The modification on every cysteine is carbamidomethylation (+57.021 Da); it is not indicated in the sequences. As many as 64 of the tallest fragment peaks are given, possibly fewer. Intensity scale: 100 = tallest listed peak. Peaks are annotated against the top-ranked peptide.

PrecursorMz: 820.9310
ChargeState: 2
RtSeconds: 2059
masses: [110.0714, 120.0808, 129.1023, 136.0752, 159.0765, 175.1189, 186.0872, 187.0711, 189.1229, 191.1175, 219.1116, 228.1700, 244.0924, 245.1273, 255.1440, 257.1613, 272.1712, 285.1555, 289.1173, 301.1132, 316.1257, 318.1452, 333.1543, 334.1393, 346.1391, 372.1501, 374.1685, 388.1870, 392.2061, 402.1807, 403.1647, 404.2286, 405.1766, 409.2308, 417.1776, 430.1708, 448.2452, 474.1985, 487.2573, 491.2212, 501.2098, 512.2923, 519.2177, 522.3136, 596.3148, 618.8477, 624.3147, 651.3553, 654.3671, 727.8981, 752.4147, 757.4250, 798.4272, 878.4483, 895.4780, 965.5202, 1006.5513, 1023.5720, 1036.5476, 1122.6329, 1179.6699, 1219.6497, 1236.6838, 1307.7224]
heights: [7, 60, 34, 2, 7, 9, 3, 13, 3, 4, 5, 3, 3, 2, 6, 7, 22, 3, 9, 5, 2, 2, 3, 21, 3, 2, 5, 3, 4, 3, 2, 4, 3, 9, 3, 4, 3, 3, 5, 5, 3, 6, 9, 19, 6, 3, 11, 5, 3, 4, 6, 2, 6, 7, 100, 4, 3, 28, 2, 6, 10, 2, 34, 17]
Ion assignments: 895.4780 [y7+]; 120.0808 [Imm-F]; 1236.6838 [y11+]; 1023.5720 [y8+]; 272.1712 [y2+]; 334.1393 [b3+]; 522.3136 [y4+]; 1307.7224 [y12+]; 187.0711 [b2+]; 624.3147 [internal PFELH]; 1179.6699 [y10+]; 175.1189 [y1+]; 519.2177 [b6+]; 409.2308 [y3+]; 110.0714 [Imm-H]; 159.0765 [a2+]; 878.4483 [y7-NH3+]; 798.4272 [y6+]; 255.1440 [y2-NH3+]; 512.2923 [y8++]; 1122.6329 [y9+]; 219.1116 [internal AF]; 487.2573 [internal PFEL]; 374.1685 [internal PFE]; 651.3553 [y5+]; 491.2212 [a6+]; 392.2061 [y3-NH3+]; 191.1175 [internal AF-CO]; 727.8981 [y13++]; 285.1555 [internal AGGV]; 186.0872 [internal AGG]; 618.8477 [y11++]; 333.1543 [internal FAGG]; 654.3671 [y12++]; 1006.5513 [y8-NH3+]; 448.2452 [y7++]; 405.1766 [b4+]; 228.1700 [internal VK]; 501.2098 [b6-H2O+]; 316.1257 [b3-H2O+]; 245.1273 [internal PF]; 1219.6497 [y11-NH3+]
Best hit: DAFAGGVKPFELHPR [99%]
Theoretical neutral mass: 1639.8471 Da | Precursor error: +0.2 ppm | Matched intensity: 81% | Cleavages seen: 13 of 14 | Observed mass: 1639.847 Da

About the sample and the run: Experimental condition: run type: standard. Spectra were acquired by HCD fragmentation. Origin: chemical peptide synthesis.